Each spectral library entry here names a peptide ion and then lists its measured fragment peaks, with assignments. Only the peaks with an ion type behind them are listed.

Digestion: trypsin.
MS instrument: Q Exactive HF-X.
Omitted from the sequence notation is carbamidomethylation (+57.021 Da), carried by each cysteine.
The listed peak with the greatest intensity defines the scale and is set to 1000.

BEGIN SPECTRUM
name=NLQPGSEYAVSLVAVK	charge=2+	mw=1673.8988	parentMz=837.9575
[101.0710,540][Q immonium] [102.0550,210][E immonium] [129.1020,1000][y(1)-H2O] [130.0860,309][y(1)-NH3] [136.0760,928][Y immonium] [147.1130,424][y(1)] [200.1390,532][a(2)] [228.1340,340][b(2)]
[258.1450,95][int(AVS)] [317.2180,89][y(3)] [338.1820,81][b(3)-H2O] [339.1660,104][b(3)-NH3] [356.1930,380][b(3)] [492.2560,100][b(5)-H2O] [616.4020,139][y(6)] [660.3640,127][y(13) 2+]
[715.3870,113][y(14)-H2O 2+] [715.4650,87][y(7)] [786.5080,100][y(8)] [949.5710,125][y(9)] [1319.7209,684][y(13)]
END SPECTRUM
Probability correct: 0.99

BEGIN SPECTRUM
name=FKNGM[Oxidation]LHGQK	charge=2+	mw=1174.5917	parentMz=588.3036
[110.0720,174][H immonium] [120.0810,178][F immonium] [129.1030,1000][y(1)-H2O] [130.0870,38][y(1)-NH3] [147.1130,92][y(1)] [258.1460,30][y(2)-NH3] [259.1450,37][b(2)-NH3] [276.1710,135][b(2)]
[289.1300,132][b(5)-NH3 2+] [319.1050,27][int(NGM[Oxidation])] [332.1930,82][y(3)] [390.2150,40][b(3)] [450.7210,24][y(8) 2+] [469.2550,88][y(4)] [482.7720,48][y(9)-CH4SO 2+] [514.7710,85][y(9) 2+]
[556.3060,132][p-CH4SO 2+] [579.2990,151][p-H2O 2+] [582.3360,50][y(5)] [722.3950,80][y(7)-CH4SO] [780.4190,32][b(7)-CH4SO] [786.3910,76][y(7)] [836.4400,299][y(8)-CH4SO] [900.4370,269][y(8)]
END SPECTRUM
Probability correct: 0.99

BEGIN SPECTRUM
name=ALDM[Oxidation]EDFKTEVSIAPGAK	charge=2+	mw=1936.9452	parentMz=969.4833
[120.0810,20][F immonium] [129.1020,86][y(1)-H2O] [130.0860,34][y(1)-NH3] [147.1130,80][y(1)] [155.0810,44][int(PG)] [157.1340,32][a(2)] [185.1280,23][b(2)] [200.1390,22][y(2)-H2O]
[218.1500,59][y(2)] [226.1190,113][int(APG)] [263.0690,28][int(DM[Oxidation])] [275.1710,59][y(3)] [297.1550,25][int(APGA)] [300.1550,79][b(3)] [354.2140,42][y(4)-H2O] [372.2240,1000][y(4)]
[392.1110,48][int(DM[Oxidation]E)] [443.2610,265][y(5)] [447.1900,28][b(4)] [507.1400,46][int(DM[Oxidation]ED)] [556.3460,37][y(6)] [576.2340,26][b(5)] [627.2630,36][b(6)-CH4SO] [643.3770,109][y(7)]
[691.2600,46][b(6)] [742.4450,61][y(8)] [774.3300,28][b(7)-CH4SO] [787.9070,40][y(15)-CH4SO 2+] [819.9050,64][y(15) 2+] [838.3300,57][b(7)] [845.4180,49][y(16)-CH4SO 2+] [871.4870,43][y(9)]
[877.4170,59][y(16) 2+] [937.4780,304][p-CH4SO 2+] [972.5350,156][y(10)] [1100.6290,86][y(11)] [1196.5090,22][b(10)] [1247.7020,69][y(12)] [1295.5840,32][b(11)] [1362.7250,61][y(13)]
[1364.6000,27][b(12)-H2O] [1382.6100,29][b(12)] [1495.6930,22][b(13)] [1502.7330,34][b(14)-CH4SO] [1503.7410,37][b(14)-CH4SO 13C] [1548.7240,21][b(14)-H2O] [1566.7280,55][b(14)]
END SPECTRUM
Probability correct: 0.99

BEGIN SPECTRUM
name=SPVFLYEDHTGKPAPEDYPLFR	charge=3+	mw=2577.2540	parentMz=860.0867
[102.0550,309][E immonium] [110.0710,220][H immonium] [120.0810,274][F immonium] [136.0750,262][Y immonium] [157.0970,336][a(2)] [169.1330,162][int(PV-CO)] [175.1180,139][y(1)] [185.0920,497][b(2)]
[197.1280,171][int(PV)] [266.1480,129][b(3)-H2O] [284.1590,417][b(3)] [344.1960,94][int(PVF)] [403.2330,156][a(4)] [431.2280,244][b(4)] [518.7560,288][y(8) 2+] [532.3210,145][y(4)]
[544.3130,145][b(5)] [695.3860,593][y(5)] [810.4130,126][y(6)] [814.4130,187][y(14) 2+] [871.9270,98][y(15) 2+] [936.4460,165][y(16) 2+] [1017.9780,383][y(17) 2+] [1036.5070,568][y(8)]
[1074.5210,337][y(18) 2+] [1107.5389,97][y(9)] [1148.0560,424][y(19) 2+] [1197.5920,173][y(20) 2+] [1204.5970,1000][y(10)] [1389.7090,152][y(12)] [1490.7629,105][y(13)]
END SPECTRUM
Probability correct: 0.90